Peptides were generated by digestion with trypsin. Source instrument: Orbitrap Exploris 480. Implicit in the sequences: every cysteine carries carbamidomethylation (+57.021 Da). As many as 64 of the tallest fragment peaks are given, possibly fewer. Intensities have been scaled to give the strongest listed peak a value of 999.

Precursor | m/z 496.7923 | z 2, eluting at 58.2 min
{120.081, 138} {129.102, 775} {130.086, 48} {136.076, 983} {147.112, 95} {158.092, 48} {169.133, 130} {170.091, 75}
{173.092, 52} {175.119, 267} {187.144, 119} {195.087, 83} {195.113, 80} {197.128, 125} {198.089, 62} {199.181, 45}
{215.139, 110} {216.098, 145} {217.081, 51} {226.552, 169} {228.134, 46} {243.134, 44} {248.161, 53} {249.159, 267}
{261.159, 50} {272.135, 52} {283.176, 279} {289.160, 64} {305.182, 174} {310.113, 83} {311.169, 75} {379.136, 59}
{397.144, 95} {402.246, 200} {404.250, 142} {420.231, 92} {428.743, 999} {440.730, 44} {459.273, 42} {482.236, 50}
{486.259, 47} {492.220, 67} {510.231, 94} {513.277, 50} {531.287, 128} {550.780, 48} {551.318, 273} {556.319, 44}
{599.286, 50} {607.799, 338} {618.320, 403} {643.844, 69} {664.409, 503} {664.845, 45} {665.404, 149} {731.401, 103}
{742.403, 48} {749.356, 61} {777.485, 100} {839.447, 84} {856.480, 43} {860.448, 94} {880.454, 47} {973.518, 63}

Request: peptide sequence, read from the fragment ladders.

With m/z 496.7923 and charge 2+, the precursor has a neutral mass of 991.570 Da.

y series, read from the C-terminus, beginning at water plus a proton (19.018):
y1 147.112: +128.094 = K
y2 248.161: +101.049 = T
y3 305.182: +57.021 = G
y4 404.250: +99.068 = V
y5 551.318: +147.068 = F
y6 664.409: +113.091 = L/I
y7 777.485: +113.076 = L/I
Final y -> MH+: 215.09 = a gap, perhaps N + T, or Q + S

What the steps support is [gap 215.09]LLFVGTK; they leave the rest open. L stands for leucine or isoleucine, which have the same mass.

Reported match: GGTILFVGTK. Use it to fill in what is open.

GGT weighs 215.091, for the gap of 215.09.
Calculated mass 991.570 Da; observed 991.570 Da.

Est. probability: 0.99
Explained peaks:
- imm. F, 120.081
- y1-H2O, 129.102
- y1-NH3, 130.086
- y1, 147.112
- b3-H2O, 198.089
- b3, 216.098
- y2, 248.161
- y3, 305.182
- b4-H2O, 311.169
- y4, 404.250
- y9-H2O^2, 459.273
- y5, 551.318
- y6, 664.409
- y7, 777.485